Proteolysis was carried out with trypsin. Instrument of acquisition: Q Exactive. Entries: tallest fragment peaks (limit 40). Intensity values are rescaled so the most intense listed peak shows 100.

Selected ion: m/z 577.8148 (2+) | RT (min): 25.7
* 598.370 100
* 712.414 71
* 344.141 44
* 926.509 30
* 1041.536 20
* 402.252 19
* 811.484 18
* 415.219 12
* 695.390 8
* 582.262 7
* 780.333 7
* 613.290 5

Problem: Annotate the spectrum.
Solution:
| m/z | ion |
|---|---|
| 598.370 | y6 |
| 712.414 | y7 |
| 926.509 | y9 |
| 1041.536 | y10 |
| 402.252 | y4 |
| 811.484 | y8 |
| 695.390 | y7-NH3 |

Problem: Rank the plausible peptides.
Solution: LDDVNPVGLGR
Match confidence: firm, 99%

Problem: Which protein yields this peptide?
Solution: Protein HIGH CHLOROPHYLL FLUORESCENCE PHENOTYPE 173, chloroplastic (HCF173, Q8W4D6), residues 101 to 111 (other genes whose proteins hold it: 3).

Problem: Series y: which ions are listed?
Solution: y4, y6, y7, y8, y9 and y10.

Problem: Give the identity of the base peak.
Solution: m/z 598.370 corresponds to y6, i.e. the last 6 residues (PVGLGR), charge 1+.

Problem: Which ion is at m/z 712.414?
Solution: m/z 712.414 corresponds to y7, i.e. the last 7 residues (NPVGLGR), charge 1+.